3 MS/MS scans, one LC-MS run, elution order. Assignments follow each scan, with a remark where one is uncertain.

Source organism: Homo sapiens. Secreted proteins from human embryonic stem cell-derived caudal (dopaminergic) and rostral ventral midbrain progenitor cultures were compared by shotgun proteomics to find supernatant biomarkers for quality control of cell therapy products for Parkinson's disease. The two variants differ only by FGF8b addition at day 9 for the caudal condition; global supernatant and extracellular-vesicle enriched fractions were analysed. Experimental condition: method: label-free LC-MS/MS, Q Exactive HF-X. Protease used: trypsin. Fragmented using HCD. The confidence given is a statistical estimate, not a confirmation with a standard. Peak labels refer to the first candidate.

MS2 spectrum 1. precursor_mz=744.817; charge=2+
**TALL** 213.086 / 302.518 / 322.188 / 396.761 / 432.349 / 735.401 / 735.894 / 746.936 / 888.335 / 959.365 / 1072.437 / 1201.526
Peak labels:
m/z 322.188: y2 +FR
m/z 888.335: y7
m/z 959.365: y8 +A
m/z 1072.437: y9 +L
Top candidate: WTELAGC[Cysteinyl]TADFR
Estimated probability: 0.35
Alternative assignments: none in contention

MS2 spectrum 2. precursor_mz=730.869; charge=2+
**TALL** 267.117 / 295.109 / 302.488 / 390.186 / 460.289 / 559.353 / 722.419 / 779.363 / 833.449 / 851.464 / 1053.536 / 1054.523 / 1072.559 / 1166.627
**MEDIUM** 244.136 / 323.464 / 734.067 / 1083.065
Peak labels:
m/z 460.289: y4
m/z 559.353: y5 +V
m/z 722.419: y6 +Y
m/z 833.449: y7 +E[Dehydrated]
m/z 1053.536: y9 +GY
m/z 1166.627: y10 +L
m/z 295.109: b2 +MY
m/z 390.186: b3-H2O
m/z 267.117: a2
Top candidate: MYLGYE[Dehydrated]YVTAIR
Estimated probability: 0.80
Alternative assignments: none in contention

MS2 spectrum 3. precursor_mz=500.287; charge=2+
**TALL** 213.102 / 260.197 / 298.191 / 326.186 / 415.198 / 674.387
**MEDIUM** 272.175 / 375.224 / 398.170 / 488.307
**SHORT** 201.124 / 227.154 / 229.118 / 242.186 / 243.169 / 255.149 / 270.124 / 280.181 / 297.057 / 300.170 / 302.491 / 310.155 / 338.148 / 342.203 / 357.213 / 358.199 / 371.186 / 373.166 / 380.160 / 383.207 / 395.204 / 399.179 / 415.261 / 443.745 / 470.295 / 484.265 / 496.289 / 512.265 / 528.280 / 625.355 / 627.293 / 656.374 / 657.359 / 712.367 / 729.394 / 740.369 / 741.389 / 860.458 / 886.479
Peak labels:
m/z 260.197: y2 +LK
m/z 375.224: y3 +D
m/z 488.307: y4 +L
m/z 674.387: y5 +W
m/z 860.458: y6 +W
m/z 326.186: b2 +[Delta:H(2)C(2)]-LW
m/z 512.265: b3 +W
m/z 625.355: b4 +L
m/z 740.369: b5 +D
m/z 242.186: y2-H2O
m/z 243.169: y2-NH3
m/z 357.213: y3-H2O
m/z 358.199: y3-NH3
m/z 470.295: y4-H2O
m/z 656.374: y5-H2O
m/z 657.359: y5-NH3
m/z 298.191: a2
m/z 201.124: int(LD-CO)
m/z 229.118: int(LD)
m/z 272.175: int(WL-CO)
m/z 300.170: int(WL)
m/z 342.203: int(LDL)
m/z 373.166: int(WW)
m/z 415.198: int(WLD)
m/z 528.280: int(WLDL)
Top candidate: [Delta:H(2)C(2)]-LWWLDLK
Estimated probability: 0.60
Alternative assignments: none in contention